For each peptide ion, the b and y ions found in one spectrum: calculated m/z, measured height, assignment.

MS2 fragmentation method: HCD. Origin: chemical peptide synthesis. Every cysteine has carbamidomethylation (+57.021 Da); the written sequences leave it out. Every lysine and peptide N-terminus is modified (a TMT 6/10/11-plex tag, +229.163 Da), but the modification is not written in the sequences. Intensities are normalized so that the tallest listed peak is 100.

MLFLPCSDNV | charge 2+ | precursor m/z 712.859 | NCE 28
232.129:7% y2
361.211:2% b1
434.188:3% y4
474.295:4% b2
621.363:22% b3
691.272:23% y6
734.447:100% b4
804.356:2% y7
831.500:1% b5
991.531:12% b6
1078.563:4% b7
1193.590:7% b8

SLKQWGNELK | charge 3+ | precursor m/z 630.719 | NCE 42
317.202:58% b1
376.276:100% y1
394.276:37% b3^2
430.286:29% b2
458.305:40% b4^2
489.360:55% y2
551.345:13% b5^2
579.855:16% b6^2
618.402:20% y3
636.877:25% b7^2
701.398:36% b8^2
730.935:7% y8^2
732.445:17% y4
757.940:8% b9^2
787.544:7% b3
789.467:45% y5
915.603:9% b4
975.546:22% y6
1101.682:3% b5
1103.605:12% y7
1158.703:2% b6
1272.746:3% b7
1401.789:3% b8

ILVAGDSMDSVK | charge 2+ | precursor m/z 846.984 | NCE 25
343.254:74% b1
376.276:58% y1
456.338:58% b2
475.344:9% y2
555.407:68% b3
562.376:100% y3
626.444:44% b4
675.860:4% y11^2
677.403:11% y4
683.465:11% b5
798.492:69% b6
808.444:7% y5
885.524:6% b7
895.476:68% y6
1010.503:9% y7
1067.524:48% y8
1131.592:63% b9
1138.561:63% y9
1218.624:7% b10
1237.630:36% y10
1317.692:19% b11
1350.714:54% y11

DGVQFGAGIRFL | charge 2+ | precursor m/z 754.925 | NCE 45
132.102:4% y1
279.170:22% y2
345.197:84% b1
402.219:83% b2
435.271:14% y3
501.287:83% b3
548.355:4% y4
605.377:7% y5
615.843:6% b10^2
629.346:100% b4
676.414:4% y6
733.436:13% y7
776.414:17% b5
833.435:35% b6
880.504:10% y8
904.473:22% b7
961.494:30% b8
1008.562:8% y9
1074.578:4% b9
1107.631:3% y10
1164.652:29% y11

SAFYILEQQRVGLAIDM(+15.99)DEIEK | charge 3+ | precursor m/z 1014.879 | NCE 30
317.202:9% b1
376.276:64% y1
388.239:9% b2
505.318:18% y2
535.308:18% b3
618.402:9% y3
698.371:18% b4
733.404:9% b10^2
747.445:36% y4
782.938:9% b11^2
811.455:27% b5
867.991:9% b13^2
903.509:9% b14^2
924.539:18% b6
960.051:9% b15^2
995.527:18% y15^2
1009.507:55% y6
1017.565:100% b16^2
1053.582:18% b7
1116.591:36% y17^2
1148.596:18% b18^2
1181.640:9% b8
1237.618:9% y8
1254.665:9% y19^2
1334.181:18% b21^2